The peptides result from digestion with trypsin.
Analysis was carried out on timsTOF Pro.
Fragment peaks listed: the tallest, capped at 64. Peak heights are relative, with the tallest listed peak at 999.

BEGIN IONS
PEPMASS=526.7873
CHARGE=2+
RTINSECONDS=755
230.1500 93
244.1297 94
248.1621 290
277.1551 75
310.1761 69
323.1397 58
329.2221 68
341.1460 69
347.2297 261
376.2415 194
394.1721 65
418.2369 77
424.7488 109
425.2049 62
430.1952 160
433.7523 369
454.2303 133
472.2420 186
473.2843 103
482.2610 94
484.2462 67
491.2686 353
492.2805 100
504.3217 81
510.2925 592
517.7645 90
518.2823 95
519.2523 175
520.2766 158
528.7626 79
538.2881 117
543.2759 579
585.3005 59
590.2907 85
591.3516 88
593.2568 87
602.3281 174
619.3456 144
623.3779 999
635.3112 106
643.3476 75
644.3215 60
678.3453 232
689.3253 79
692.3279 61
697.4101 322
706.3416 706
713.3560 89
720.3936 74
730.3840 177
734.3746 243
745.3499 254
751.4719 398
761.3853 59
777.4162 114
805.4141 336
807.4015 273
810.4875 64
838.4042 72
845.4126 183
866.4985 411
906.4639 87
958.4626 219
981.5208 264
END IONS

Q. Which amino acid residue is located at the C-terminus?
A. K = lysine.

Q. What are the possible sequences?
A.
* ADDKLYVTK 99%

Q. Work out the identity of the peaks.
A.
* 248.16 = y2
* 347.23 = y3
* 510.29 = y4
* 623.38 = y5
* 751.47 = y6
* 376.24 = y6^2+
* 866.50 = y7
* 433.75 = y7^2+
* 981.52 = y8
* 491.27 = y8^2+
* 430.20 = b4
* 543.28 = b5
* 706.34 = b6
* 805.41 = b7
* 906.46 = b8
* 230.15 = y2-H2O
* 329.22 = y3-H2O
* 492.28 = y4-H2O
* 424.75 = y7-H2O^2+
* 482.26 = y8-H2O^2+
* 689.33 = b6-NH3
* 678.35 = a6
* 777.42 = a7
* 244.13 = int(DK)
* 277.16 = int(LY)
* 472.24 = int(DDKL)
* 504.32 = int(KLYV)
* 520.28 = int(DKLY)

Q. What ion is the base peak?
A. Ion: y5. m/z: 623.3779. Corresponds to the last 5 residues (LYVTK), charge 1+.

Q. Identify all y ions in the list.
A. y2, y3, y4, y5, y6, y7 and y8.

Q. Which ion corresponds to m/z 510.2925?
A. The peak at m/z 510.2925 comes from y4, that is, the last 4 residues (YVTK), charge 1+.